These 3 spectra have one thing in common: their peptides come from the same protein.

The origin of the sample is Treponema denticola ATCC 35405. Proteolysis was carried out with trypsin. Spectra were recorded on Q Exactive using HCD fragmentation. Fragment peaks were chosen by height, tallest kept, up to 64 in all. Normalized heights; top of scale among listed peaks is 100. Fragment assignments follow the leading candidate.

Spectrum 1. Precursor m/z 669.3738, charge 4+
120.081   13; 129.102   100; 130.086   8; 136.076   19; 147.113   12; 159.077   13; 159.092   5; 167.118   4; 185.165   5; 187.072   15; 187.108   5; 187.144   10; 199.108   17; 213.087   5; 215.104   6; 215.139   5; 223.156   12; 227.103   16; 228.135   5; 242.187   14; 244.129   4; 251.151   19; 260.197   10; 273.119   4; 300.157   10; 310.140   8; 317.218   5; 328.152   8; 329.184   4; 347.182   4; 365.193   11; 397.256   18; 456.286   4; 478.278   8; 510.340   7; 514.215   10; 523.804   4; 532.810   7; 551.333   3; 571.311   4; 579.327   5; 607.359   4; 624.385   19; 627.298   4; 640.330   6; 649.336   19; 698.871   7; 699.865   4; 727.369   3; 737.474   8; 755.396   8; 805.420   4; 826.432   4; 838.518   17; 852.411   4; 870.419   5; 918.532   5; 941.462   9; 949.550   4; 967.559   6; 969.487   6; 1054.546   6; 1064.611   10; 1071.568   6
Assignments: y1 147.11, y2 260.20, y3 397.26, y4 510.34, y5 624.39, y6 737.47, y7 838.52, y8 967.56, y9 1064.61, y9++ 532.81, b2 187.07, b3 300.16, b6 640.33, b7 727.37, b8 826.43, b9 941.46, b10 1054.55, b12++ 649.34, b13++ 698.87, y1-H2O 129.10, y1-NH3 130.09, y2-H2O 242.19, y5-NH3 607.36, y8-H2O 949.55, y9-H2O++ 523.80, a2 159.08, internal TPE-H2O 310.14, internal TPE 328.15, internal TIN 329.18, internal NLH 365.19, internal VDLK 456.29, internal INLH 478.28, internal PDSVD 514.22, internal PDSVDL 627.30
Peptide candidates:
* DALKPDSVDLKDVITPETINLHLK (prob. 0.99)

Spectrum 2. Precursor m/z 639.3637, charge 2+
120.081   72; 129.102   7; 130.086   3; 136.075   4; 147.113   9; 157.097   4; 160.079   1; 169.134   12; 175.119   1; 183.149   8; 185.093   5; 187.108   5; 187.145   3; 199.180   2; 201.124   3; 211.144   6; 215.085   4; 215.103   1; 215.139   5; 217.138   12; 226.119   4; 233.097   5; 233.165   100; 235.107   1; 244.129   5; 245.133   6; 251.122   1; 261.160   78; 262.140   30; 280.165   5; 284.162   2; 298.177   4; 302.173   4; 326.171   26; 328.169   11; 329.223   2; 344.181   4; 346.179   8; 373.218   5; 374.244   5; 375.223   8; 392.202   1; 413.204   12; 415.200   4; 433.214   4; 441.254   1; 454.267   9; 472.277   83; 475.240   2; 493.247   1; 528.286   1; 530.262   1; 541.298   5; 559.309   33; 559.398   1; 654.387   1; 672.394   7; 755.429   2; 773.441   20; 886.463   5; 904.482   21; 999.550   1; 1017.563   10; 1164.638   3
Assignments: y1 147.11, y2 262.14, y3 375.22, y4 472.28, y5 559.31, y6 672.39, y7 773.44, y8 904.48, y9 1017.56, y10 1164.64, b2 261.16, b3 374.24, y1-H2O 129.10, y1-NH3 130.09, y2-H2O 244.13, y4-H2O 454.27, y5-H2O 541.30, y6-H2O 654.39, y7-H2O 755.43, y8-H2O 886.46, y9-H2O 999.55, a2 233.17, internal SP-CO 157.10, internal PL-CO 183.15, internal SP 185.09, internal TL-CO 187.15, internal LS 201.12, internal PL 211.14, internal MT-H2O 215.09, internal TL 215.14, internal IM-CO 217.14, internal MT 233.10, internal IM 245.13, internal LSP-H2O 280.17, internal TLS-H2O 284.16, internal LSP 298.18, internal TLS 302.17, internal PLD 326.17, internal IMT-H2O 328.17, internal IMT 346.18, internal FIM 392.20, internal SPLD 413.20, internal MTLS 433.21, internal FIMT 493.25, imm. F 120.08
Peptide candidates:
* IFIMTLSPLDK (prob. 0.99)

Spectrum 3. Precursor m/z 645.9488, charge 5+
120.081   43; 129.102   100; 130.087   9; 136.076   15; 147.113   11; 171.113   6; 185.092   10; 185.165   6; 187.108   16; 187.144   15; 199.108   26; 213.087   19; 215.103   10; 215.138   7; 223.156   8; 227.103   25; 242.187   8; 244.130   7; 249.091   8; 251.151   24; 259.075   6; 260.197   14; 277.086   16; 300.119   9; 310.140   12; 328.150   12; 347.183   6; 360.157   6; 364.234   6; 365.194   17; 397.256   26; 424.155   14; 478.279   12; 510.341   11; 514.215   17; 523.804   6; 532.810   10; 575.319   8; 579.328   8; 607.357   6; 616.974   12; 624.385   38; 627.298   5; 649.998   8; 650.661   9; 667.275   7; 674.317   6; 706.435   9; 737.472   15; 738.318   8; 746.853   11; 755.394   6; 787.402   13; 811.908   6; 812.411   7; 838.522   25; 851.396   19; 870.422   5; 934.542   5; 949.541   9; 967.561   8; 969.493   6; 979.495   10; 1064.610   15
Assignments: y1 147.11, y2 260.20, y3 397.26, y4 510.34, y5 624.39, y6 737.47, y7 838.52, y8 967.56, y9 1064.61, y9++ 532.81, b2 277.09, b3 424.16, b5 667.28, b6 738.32, b7 851.40, b8 979.50, b13++ 746.85, b16+++ 616.97, b17+++ 650.00, y1-H2O 129.10, y1-NH3 130.09, y2-H2O 242.19, y5-NH3 607.36, y8-H2O 949.54, y9-H2O++ 523.80, b2-CH4SO 213.09, b2-H2O 259.08, b3-CH4SO 360.16, b6-CH4SO 674.32, b7-CH4SO 787.40, a2 249.09, internal TP-CO 171.11, internal SV 187.11, internal IT-CO 187.14, internal TP 199.11, internal VD 215.10, internal IT 215.14, internal LH-CO 223.16, internal PE 227.10, internal KD 244.13, internal LH 251.15, internal PDS 300.12, internal TPE-H2O 310.14, internal TPE 328.15, internal LHL 364.23, internal NLH 365.19, internal INLH 478.28, internal PDSVD 514.22, internal PDSVDL 627.30, imm. F 120.08
Peptide candidates:
* M[+15.9949]EFKDALKPDSVDLKDVITPETINLHLK (prob. 0.99)

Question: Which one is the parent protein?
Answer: PTS system, IIA component (TDE_0062, Q73RM6).

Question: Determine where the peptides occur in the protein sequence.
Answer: MEFKDALKPDSVDLKDVITPETINLHLK (1-28), DALKPDSVDLKDVITPETINLHLK (5-28), IFIMTLSPLDK (110-120).

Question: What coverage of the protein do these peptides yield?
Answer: Coverage by residue: 39 of 163 (24%).